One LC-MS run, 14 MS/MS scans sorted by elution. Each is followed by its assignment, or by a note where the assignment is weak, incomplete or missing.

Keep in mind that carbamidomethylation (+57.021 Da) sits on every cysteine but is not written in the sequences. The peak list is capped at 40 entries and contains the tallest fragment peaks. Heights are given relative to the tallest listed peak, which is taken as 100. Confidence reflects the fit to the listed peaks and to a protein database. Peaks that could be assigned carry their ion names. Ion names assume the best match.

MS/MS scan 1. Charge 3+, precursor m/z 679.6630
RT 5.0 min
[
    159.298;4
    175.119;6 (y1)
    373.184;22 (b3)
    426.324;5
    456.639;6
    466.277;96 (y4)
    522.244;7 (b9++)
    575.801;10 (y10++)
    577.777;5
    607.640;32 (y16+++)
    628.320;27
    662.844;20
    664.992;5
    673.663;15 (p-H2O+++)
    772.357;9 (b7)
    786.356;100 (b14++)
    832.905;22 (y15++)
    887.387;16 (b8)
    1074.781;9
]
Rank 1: TDRPSNTDRPSNTEPPPR
Estimated probability: 0.90
PTMs: none
Molecular formula: C82H133N29O32
Measured neutral mass: 2035.967 Da

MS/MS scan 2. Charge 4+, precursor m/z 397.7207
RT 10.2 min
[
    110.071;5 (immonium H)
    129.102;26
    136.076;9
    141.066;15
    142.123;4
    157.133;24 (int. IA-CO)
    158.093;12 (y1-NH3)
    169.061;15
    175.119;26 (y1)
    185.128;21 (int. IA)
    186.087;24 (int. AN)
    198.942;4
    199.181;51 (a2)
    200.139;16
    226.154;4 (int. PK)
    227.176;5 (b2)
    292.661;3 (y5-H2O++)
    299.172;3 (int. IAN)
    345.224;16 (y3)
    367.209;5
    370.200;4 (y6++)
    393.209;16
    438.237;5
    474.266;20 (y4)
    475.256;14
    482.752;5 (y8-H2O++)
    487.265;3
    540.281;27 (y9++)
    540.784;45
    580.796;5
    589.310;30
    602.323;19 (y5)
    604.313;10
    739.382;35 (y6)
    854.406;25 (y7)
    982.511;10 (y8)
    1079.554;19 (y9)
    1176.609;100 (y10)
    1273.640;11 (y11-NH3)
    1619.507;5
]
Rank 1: LIANPPKDHQEAVR
Estimated probability: 0.99
PTMs: none
Molecular formula: C69H114N22O21
Measured neutral mass: 1586.854 Da

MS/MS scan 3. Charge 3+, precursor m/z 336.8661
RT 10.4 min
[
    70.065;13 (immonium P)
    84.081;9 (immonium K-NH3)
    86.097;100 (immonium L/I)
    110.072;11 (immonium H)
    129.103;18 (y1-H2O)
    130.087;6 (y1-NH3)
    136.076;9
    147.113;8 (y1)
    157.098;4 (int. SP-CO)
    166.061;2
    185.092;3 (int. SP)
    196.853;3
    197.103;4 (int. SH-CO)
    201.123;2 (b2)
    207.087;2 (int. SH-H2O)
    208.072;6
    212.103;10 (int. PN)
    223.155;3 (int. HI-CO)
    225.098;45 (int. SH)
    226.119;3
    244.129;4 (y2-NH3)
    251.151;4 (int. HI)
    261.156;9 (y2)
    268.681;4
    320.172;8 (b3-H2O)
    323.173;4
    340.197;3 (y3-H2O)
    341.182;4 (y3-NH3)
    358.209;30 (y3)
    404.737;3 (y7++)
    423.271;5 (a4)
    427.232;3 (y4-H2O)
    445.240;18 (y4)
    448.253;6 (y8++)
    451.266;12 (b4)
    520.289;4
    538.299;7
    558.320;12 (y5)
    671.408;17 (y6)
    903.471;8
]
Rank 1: LSHILSPNK
Estimated probability: 0.99
PTMs: none
Molecular formula: C45H77N13O13
Measured neutral mass: 1007.576 Da

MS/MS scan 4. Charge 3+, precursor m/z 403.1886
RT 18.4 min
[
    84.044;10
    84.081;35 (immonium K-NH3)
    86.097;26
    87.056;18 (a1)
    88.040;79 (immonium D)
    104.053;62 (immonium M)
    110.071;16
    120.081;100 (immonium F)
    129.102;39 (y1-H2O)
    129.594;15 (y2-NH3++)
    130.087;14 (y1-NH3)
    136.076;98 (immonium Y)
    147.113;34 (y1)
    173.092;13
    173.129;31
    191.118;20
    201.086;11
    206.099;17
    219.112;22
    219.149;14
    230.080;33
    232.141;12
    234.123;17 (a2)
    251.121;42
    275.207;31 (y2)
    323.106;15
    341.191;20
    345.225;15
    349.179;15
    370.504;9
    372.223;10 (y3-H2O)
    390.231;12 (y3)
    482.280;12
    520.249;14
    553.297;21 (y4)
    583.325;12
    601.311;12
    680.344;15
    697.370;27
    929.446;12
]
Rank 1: NFM[Oxidation]M[Oxidation]VYDKK
Estimated probability: 0.99
PTMs: oxidation on M3 and oxidation on M4
Molecular formula: C53H82N12O16S2
Measured neutral mass: 1206.544 Da

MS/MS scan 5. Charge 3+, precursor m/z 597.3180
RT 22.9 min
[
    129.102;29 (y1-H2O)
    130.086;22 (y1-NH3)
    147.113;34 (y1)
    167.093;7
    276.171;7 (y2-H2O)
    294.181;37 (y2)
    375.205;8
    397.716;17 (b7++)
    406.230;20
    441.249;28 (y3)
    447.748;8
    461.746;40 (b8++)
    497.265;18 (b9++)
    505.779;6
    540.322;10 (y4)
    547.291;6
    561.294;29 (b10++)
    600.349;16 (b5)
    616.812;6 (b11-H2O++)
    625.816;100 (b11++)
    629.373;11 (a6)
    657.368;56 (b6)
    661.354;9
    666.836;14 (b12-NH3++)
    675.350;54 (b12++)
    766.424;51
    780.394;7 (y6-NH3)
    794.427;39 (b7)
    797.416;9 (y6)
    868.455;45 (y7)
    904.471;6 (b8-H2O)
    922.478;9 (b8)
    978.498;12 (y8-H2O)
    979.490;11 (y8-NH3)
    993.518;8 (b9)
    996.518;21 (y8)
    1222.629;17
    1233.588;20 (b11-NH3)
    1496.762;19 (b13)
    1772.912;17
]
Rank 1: RITTQGHQAQEVFFK
Estimated probability: 0.99
PTMs: none
Molecular formula: C80H124N24O23
Measured neutral mass: 1788.932 Da

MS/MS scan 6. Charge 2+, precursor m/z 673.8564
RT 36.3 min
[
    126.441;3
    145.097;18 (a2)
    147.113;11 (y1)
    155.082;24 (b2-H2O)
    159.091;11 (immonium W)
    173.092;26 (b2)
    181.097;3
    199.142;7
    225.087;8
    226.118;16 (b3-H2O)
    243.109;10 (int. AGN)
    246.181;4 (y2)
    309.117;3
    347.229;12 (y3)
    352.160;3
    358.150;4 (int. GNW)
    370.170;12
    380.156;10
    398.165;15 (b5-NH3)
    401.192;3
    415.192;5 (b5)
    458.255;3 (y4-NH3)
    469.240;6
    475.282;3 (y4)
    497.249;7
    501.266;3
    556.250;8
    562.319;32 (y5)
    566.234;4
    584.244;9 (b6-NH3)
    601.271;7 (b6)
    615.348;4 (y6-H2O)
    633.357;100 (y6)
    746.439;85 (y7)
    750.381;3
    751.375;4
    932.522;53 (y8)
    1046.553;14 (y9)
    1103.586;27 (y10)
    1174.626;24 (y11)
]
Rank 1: ATAGNWIASQTVK
Estimated probability: 0.99
PTMs: none
Molecular formula: C59H95N17O19
Measured neutral mass: 1345.698 Da

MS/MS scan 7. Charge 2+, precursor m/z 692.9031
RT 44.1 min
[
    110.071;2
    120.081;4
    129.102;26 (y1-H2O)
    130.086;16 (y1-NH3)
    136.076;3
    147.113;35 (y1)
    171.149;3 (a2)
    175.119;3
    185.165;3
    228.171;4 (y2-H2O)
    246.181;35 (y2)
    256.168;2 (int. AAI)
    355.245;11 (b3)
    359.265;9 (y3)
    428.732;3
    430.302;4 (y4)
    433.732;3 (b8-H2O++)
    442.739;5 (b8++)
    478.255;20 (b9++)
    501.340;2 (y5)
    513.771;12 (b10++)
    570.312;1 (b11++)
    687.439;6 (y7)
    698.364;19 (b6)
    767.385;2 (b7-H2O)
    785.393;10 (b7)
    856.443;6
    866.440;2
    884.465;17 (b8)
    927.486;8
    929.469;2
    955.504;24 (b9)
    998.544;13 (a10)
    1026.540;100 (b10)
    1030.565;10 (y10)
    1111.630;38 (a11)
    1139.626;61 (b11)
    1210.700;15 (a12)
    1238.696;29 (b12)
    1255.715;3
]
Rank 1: VVRPMDSVAAIVK
Estimated probability: 0.99
PTMs: none
Molecular formula: C61H109N17O17S
Measured neutral mass: 1383.792 Da

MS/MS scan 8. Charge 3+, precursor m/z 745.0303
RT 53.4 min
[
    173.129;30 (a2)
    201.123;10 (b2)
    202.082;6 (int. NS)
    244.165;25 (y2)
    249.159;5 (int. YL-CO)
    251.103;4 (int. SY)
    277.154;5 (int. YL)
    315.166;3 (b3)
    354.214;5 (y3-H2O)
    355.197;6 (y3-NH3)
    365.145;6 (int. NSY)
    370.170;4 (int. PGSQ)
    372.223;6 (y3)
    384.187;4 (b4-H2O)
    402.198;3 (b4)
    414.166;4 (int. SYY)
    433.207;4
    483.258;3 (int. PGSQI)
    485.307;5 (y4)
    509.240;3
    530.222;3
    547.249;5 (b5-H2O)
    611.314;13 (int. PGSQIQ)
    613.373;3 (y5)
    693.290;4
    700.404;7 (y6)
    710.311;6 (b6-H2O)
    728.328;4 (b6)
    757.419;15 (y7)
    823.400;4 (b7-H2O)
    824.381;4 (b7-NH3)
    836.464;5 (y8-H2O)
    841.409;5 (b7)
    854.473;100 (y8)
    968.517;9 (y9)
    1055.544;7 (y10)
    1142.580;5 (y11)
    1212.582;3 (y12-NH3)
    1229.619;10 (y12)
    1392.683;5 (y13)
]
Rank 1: SLNSYYLYSSSNPGSQIQPK
Estimated probability: 0.99
PTMs: none
Molecular formula: C99H149N25O34
Measured neutral mass: 2232.069 Da

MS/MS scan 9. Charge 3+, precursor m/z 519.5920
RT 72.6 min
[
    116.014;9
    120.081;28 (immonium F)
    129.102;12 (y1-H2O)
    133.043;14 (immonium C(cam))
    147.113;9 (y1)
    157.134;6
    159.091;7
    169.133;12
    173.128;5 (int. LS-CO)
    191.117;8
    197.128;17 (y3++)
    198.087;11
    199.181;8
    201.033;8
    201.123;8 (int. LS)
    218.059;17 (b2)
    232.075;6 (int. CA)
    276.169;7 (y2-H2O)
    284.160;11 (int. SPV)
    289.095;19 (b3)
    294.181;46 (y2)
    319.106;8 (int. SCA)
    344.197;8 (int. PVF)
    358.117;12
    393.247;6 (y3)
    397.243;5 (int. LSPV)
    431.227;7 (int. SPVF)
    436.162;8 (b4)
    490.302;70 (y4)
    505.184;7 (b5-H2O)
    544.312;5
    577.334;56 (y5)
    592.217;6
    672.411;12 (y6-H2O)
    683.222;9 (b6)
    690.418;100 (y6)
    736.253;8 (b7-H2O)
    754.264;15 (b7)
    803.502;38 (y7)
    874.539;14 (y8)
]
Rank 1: GCAFSCAILSPVFK
Estimated probability: 0.99
PTMs: only the fixed ones
Molecular formula: C70H109N17O19S2
Measured neutral mass: 1555.754 Da

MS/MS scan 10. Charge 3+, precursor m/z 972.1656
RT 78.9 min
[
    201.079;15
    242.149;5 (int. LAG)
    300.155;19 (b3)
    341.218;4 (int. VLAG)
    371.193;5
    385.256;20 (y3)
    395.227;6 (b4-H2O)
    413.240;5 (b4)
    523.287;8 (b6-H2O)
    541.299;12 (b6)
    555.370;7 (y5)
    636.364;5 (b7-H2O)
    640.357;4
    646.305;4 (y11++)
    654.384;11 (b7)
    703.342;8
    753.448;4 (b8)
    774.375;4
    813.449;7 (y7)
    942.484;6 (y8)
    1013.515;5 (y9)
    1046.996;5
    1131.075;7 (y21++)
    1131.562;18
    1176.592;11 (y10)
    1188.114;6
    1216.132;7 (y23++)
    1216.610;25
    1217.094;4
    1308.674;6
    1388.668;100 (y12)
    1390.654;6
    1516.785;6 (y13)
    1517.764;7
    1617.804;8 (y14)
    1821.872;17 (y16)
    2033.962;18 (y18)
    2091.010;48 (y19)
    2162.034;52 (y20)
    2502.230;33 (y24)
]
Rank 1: EAVLAGLVAGPDGFTKPDYAEEEAVPLR
Estimated probability: 0.99
PTMs: none
Molecular formula: C131H204N32O43
Measured neutral mass: 2913.475 Da

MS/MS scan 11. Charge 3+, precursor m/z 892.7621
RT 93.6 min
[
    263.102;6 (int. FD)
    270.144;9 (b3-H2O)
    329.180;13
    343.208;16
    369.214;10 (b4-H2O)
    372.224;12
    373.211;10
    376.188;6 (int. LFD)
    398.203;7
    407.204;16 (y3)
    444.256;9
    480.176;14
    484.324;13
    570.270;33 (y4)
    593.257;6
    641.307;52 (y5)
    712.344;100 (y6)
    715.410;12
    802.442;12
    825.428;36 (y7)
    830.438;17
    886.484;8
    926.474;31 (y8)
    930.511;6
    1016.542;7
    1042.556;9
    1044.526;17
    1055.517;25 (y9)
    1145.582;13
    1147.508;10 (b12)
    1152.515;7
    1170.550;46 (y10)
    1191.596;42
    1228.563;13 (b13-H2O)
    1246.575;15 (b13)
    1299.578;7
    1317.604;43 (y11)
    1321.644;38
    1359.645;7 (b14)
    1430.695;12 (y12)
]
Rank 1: ISSVVGTEDDSGVLFDETIAAYTMR
Estimated probability: 0.90
PTMs: none
Molecular formula: C115H182N28O43S
Measured neutral mass: 2675.264 Da

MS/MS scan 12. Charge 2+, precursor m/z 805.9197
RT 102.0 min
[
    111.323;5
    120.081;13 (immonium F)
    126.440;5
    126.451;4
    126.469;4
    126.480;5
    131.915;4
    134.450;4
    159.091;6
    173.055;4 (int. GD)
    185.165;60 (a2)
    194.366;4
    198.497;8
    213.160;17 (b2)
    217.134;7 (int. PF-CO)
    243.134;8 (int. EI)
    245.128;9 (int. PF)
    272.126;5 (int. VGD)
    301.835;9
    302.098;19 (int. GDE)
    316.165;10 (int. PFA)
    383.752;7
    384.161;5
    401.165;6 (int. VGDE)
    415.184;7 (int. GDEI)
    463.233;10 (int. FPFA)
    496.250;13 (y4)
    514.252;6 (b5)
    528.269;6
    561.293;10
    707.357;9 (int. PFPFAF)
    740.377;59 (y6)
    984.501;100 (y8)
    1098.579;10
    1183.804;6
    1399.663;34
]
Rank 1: LVGDEIPFPFAFMK
Estimated probability: 0.90
PTMs: none
Molecular formula: C79H115N15O19S
Measured neutral mass: 1609.825 Da

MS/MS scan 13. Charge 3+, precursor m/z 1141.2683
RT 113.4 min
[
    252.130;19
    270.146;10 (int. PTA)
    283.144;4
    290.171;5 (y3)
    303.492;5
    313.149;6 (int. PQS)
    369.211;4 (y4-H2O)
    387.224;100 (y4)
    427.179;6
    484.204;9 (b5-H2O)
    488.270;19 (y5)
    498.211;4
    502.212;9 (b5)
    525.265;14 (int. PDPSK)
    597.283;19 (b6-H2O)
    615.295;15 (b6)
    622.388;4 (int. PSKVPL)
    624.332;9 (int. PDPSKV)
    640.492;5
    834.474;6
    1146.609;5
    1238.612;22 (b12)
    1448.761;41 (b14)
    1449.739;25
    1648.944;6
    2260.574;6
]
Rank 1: AVDDTIPDPSKVPLPQSPVFGGGAQFLSLTPTAV
Estimated probability: 0.60
Measured neutral mass: 3420.783 Da

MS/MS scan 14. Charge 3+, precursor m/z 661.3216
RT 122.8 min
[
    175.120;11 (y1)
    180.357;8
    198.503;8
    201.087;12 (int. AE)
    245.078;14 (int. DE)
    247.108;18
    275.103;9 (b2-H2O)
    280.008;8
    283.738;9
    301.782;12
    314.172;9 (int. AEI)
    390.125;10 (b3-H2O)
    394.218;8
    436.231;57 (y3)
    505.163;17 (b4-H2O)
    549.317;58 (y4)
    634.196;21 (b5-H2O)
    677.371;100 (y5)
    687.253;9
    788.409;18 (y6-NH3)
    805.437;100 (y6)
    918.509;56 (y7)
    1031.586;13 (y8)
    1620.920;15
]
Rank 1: EYDDEVAEILQQLFNR
Estimated probability: 0.90
PTMs: none
Molecular formula: C87H132N22O31
Measured neutral mass: 1980.943 Da

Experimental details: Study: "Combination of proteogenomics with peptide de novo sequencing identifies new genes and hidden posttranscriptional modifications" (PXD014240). In terms of species, the sample is from Sordaria macrospora. Sample conditions: strain: R19027 (wild type); genotype: wild type; genome: PRJNA391581; material: mycelium; time: 7 days; medium: BMM liquid medium; method: trypsin digestion, pH 8. Digest: trypsin.